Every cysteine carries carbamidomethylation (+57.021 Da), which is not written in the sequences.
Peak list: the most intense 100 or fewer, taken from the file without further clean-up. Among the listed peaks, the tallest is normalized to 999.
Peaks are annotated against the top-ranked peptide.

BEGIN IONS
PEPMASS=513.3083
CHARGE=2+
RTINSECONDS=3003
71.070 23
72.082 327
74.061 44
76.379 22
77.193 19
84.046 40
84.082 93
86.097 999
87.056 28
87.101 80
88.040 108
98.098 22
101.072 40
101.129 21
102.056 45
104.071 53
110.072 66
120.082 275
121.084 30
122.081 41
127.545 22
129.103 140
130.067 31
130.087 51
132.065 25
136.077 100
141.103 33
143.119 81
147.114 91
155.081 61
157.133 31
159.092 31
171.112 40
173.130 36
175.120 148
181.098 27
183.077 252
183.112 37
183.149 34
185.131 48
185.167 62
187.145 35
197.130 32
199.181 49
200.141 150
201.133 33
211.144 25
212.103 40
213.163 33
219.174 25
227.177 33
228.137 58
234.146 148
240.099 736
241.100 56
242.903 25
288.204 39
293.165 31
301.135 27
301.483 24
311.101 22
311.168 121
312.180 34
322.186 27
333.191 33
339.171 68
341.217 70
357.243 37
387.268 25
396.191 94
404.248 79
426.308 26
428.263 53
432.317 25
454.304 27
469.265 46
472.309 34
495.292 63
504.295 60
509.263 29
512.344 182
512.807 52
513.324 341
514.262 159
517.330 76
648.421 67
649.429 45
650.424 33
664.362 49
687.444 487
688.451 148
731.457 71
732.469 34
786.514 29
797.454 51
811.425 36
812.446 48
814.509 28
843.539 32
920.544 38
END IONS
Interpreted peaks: 86.097 immonium L/I | 240.099 b3 | 687.444 y7 | 72.082 immonium V | 183.077 b2 | 234.146 y2 | 688.451 y7 M+1 | 129.103 y1-H2O | 396.191 b5 | 84.082 immonium K-NH3 | 147.114 y1 | 143.119 internal GL-CO | 87.101 immonium L/I M+1 | 404.248 y4 | 517.330 y5 | 339.171 b4 | 155.081 a2 | 504.295 precursor-H2O²⁺ | 241.100 b3 M+1 | 130.087 y1-NH3 | 199.181 internal LL-CO | 212.103 a3 | 171.112 internal GL | 227.177 internal LL | 843.539 y9 | 786.514 y8
Interpretation: [Formyl]-GPGVGLLGISK (highly likely)
Modified residues: formylation on the N-terminus
Formula: C46H80N12O14
Precursor error: +10.1 ppm
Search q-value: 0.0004
Neutral mass: 1024.602 Da

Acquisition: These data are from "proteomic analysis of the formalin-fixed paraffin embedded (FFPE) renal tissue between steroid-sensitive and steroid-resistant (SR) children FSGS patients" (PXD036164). The sample originates from Homo sapiens. Pediatric focal segmental glomerulosclerosis patients were compared by steroid response to find proteins and pathways linked to steroid resistance. Formalin-fixed paraffin-embedded renal biopsies from steroid-sensitive and steroid-resistant patients were profiled by label-free LC-MS/MS proteomics. Recorded for this sample: material: kidney biopsy, formalin-fixed paraffin-embedded; clinical group: focal segmental glomerulosclerosis (children). The protease here was trypsin. Instrument: Q Exactive HF; fragmentation: HCD.